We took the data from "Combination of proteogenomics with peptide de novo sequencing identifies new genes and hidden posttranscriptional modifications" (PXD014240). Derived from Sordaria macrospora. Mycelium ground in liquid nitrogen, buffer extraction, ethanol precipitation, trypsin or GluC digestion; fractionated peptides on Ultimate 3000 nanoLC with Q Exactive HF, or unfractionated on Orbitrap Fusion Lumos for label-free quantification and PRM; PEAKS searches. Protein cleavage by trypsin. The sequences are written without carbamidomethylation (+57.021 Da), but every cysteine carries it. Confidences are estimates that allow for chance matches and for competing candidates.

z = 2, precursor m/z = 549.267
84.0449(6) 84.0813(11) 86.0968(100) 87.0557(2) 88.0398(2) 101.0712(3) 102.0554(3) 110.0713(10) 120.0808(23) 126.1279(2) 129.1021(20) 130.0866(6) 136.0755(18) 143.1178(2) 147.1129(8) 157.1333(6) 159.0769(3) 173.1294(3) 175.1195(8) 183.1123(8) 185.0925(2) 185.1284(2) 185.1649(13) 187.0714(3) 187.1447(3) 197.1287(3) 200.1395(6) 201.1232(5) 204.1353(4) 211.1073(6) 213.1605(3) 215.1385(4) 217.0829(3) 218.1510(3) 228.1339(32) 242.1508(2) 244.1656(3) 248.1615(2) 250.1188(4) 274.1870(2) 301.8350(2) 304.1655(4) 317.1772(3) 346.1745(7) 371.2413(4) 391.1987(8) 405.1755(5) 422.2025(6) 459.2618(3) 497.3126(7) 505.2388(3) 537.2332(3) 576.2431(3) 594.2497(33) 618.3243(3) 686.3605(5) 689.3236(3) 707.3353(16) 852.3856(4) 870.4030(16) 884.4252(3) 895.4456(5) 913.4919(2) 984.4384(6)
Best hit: INYLGDW[Dioxidation]GK
P(correct): 0.90
Elemental formula: C50H72N12O16; Calculated monoisotopic mass: 1096.5189 Da; Organism: Sordaria macrospora; Observed mass: 1096.519 Da; Order not fixed by the main ion series: none
Assigned peaks:
84.0449(6)(unknown) 84.0813(11)(immonium K-NH3) 86.0968(100)(immonium L/I) 87.0557(2)(immonium N) 88.0398(2)(immonium D) 101.0712(3)(unknown) 102.0554(3)(unknown) 110.0713(10)(unknown) 120.0808(23)(unknown) 126.1279(2)(unknown) 129.1021(20)(y(1)-H2O) 130.0866(6)(y(1)-NH3) 136.0755(18)(immonium Y) 143.1178(2)(unknown) 147.1129(8)(y(1)) 157.1333(6)(unknown) 159.0769(3)(unknown) 173.1294(3)(unknown) 175.1195(8)(unknown) 183.1123(8)(unknown) 185.0925(2)(unknown) 185.1284(2)(unknown) 185.1649(13)(unknown) 187.0714(3)(unknown) 187.1447(3)(unknown) 197.1287(3)(unknown) 200.1395(6)(a(2)) 201.1232(5)(unknown) 204.1353(4)(y(2)) 211.1073(6)(b(2)-NH3) 213.1605(3)(unknown) 215.1385(4)(unknown) 217.0829(3)(unknown) 218.1510(3)(unknown) 228.1339(32)(b(2)) 242.1508(2)(unknown) 244.1656(3)(unknown) 248.1615(2)(unknown) 250.1188(4)(unknown) 274.1870(2)(unknown) 301.8350(2)(unknown) 304.1655(4)(unknown) 317.1772(3)(unknown) 346.1745(7)(unknown) 371.2413(4)(unknown) 391.1987(8)(b(3)) 405.1755(5)(y(3)-NH3) 422.2025(6)(y(3)) 459.2618(3)(unknown) 497.3126(7)(unknown) 505.2388(3)(unknown) 537.2332(3)(y(4)) 576.2431(3)(y(5)-H2O) 594.2497(33)(y(5)) 618.3243(3)(unknown) 686.3605(5)(unknown) 689.3236(3)(y(6)-H2O) 707.3353(16)(y(6)) 852.3856(4)(y(7)-H2O) 870.4030(16)(y(7)) 884.4252(3)(unknown) 895.4456(5)(unknown) 913.4919(2)(unknown) 984.4384(6)(y(8))